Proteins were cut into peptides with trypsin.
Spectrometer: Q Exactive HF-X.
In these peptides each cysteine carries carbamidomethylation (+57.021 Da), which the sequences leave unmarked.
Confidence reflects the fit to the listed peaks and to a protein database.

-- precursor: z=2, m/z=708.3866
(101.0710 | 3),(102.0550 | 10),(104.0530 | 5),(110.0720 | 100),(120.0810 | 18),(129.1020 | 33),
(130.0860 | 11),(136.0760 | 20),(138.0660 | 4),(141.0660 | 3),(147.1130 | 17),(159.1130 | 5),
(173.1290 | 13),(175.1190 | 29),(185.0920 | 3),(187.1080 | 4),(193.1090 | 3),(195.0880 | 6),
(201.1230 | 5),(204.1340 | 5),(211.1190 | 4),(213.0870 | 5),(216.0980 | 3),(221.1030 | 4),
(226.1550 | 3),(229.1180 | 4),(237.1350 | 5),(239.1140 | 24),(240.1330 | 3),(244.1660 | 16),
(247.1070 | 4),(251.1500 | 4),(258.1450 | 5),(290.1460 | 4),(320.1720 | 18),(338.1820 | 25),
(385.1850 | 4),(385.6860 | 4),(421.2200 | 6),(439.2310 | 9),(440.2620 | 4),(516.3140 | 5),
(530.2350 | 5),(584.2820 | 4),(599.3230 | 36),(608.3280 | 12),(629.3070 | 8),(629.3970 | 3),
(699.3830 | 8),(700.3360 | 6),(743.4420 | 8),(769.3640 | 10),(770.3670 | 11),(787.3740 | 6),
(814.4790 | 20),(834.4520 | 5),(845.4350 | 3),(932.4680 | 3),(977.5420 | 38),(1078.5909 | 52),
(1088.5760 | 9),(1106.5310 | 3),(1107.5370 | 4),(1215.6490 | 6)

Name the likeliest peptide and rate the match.
SLHTYANILLDR
P(correct): 99%
Close rivals: none

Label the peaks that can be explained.
110.07 Imm-H, 1078.59 y9, 977.54 y8, 599.32 y10-18^2, 175.12 y1, 338.18 b3, 239.11 internal HT, 814.48 y7, 136.08 Imm-Y, 320.17 b3-18, 173.13 a2, 608.33 y10^2, 769.36 b7-18, 439.23 b4, 699.38 prec-18^2, 743.44 y6, 1215.65 y10, 787.37 b7, 421.22 b4-18, 201.12 b2, 516.31 y4, 251.15 internal LH, 221.10 internal HT-18, 290.15 y2, 211.12 internal HT-28, 229.12 internal LD, 385.19 b7-18^2, 584.28 b5-18, 629.40 y5

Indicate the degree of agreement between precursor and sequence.
By calculation the m/z is 708.3857, which means an error of +1.3 ppm.

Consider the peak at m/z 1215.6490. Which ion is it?
For m/z 1215.6490, the assignment is y10: the last 10 residues (HTYANILLDR), charge 1+.